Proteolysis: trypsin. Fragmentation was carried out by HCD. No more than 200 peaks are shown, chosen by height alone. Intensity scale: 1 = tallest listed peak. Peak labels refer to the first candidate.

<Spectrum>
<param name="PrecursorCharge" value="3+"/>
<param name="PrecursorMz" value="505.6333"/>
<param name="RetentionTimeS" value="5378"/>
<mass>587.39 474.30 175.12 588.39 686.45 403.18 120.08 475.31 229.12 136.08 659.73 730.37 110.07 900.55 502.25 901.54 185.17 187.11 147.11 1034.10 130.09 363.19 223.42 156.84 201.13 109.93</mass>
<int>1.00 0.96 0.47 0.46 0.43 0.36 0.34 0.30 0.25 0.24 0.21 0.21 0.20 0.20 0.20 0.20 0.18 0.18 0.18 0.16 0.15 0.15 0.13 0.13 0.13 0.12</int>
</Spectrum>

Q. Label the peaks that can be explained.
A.
mz,ion
175.12,y1
474.30,y4
587.39,y5
686.45,y6
900.55,y8
187.11,b2
403.18,b4
502.25,b5
730.37,b7
201.13,int. LS
229.12,int. EV
475.31,y4 M+1
588.39,y5 M+1

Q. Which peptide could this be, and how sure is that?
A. VSSEVIDVVLSVIR (99%)